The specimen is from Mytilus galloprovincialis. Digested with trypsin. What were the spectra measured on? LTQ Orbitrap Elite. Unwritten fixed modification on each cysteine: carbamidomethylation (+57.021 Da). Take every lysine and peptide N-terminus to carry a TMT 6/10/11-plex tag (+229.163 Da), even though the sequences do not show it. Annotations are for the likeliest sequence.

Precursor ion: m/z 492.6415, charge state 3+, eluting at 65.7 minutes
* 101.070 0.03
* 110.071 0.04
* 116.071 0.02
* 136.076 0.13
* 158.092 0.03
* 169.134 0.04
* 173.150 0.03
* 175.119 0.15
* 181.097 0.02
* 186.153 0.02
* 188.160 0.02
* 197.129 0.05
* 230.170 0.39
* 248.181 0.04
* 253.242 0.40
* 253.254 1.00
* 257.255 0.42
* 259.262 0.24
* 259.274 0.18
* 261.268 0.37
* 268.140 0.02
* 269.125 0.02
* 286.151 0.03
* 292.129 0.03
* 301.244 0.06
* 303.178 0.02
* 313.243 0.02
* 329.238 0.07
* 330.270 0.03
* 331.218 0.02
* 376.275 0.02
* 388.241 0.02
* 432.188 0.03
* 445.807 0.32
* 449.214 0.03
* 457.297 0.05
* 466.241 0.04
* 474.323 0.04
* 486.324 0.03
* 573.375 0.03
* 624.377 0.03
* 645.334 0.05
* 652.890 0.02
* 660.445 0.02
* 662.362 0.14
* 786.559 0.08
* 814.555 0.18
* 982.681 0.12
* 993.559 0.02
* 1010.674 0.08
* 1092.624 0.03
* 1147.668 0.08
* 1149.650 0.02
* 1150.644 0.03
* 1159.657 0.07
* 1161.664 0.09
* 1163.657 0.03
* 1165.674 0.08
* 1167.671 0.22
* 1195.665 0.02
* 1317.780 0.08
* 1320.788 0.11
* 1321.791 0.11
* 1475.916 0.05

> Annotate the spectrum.
175.119 (y1+ +R); 303.178 (y2+ +Q); 466.241 (y3+ +Y); 662.362 (y5+ +PV); 1147.668 (y7+ +QK); 329.238 (b1+ +V); 457.297 (b2+ +Q); 814.555 (b3+ +K); 1010.674 (b5+ +PV); 158.092 (y1-NH3+); 286.151 (y2-NH3+); 449.214 (y3-NH3+); 645.334 (y5-NH3+); 301.244 (a1+); 786.559 (a3+); 982.681 (a5+); 1475.916 (precursor+); 101.070 (Q immonium); 136.076 (Y immonium); 230.170 (intact tag)

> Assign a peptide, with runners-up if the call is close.
  VQKPVYQR, 99%

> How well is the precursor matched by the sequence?
A theoretical m/z of 492.6415 puts the error at +0.1 ppm.

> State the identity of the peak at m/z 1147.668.
The identity of the m/z 1147.668 peak is y7+: the last 7 residues (QKPVYQR), charge 1+.

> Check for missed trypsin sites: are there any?
None present.

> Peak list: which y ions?
y1, y2, y3, y5 and y7.